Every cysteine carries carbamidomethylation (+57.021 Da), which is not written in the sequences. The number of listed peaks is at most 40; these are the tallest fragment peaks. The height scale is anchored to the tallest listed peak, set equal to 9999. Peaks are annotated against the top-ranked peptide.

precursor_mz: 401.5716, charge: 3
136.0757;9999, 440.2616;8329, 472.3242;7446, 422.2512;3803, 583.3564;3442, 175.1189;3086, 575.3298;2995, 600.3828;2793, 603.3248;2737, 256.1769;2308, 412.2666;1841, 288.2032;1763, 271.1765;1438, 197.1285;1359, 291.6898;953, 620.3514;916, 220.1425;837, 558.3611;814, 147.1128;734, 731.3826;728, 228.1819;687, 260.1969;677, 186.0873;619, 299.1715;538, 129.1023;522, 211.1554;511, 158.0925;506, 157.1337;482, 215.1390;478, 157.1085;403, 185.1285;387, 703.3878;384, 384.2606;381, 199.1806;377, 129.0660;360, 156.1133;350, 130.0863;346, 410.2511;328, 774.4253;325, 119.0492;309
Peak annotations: {"y1": 175.12, "y2": 288.20, "y4": 472.32, "y5": 600.38, "b2": 256.18, "b4": 440.26, "b5": 603.32, "b6": 731.38, "y1-H2O": 157.11, "y1-NH3": 158.09, "y2-NH3": 271.18, "y3-NH3": 384.26, "y5-NH3": 583.36, "b4-H2O": 422.25, "a2": 228.18, "a4": 412.27, "a5": 575.33, "a6": 703.39, "int. AL-CO": 157.13, "int. AL": 185.13, "int. VP": 197.13, "Y immonium": 136.08}
Peptide call: RVPSYQALLR
Confidence in the match: 99%
Formula: C54H91N17O14
Matched intensity: 85%
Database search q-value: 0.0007
Protein match: Collagen alpha-1(VI) chain (COL6A1, P12109)
Position in protein: 1005-1014
Organism: Homo sapiens
Specificity: one end was not made by the enzyme
Stretches of unproven order: R1-V2, P3-S4, A7-L8

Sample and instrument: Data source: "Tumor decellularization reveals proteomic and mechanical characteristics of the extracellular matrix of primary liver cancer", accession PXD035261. Organism(s): Homo sapiens. The study characterizes the extracellular matrix of primary liver cancers (hepatocellular carcinoma and cholangiocarcinoma) by decellularizing tumor and adjacent liver tissue and profiling the matrix proteome, alongside mechanical testing. Tumor and adjacent non-tumor matrix scaffolds from patients were analyzed by label-free proteomics, some with repeat injections. Cleaved with trypsin. The instrument was Orbitrap Fusion Lumos, and the fragmentation method was HCD.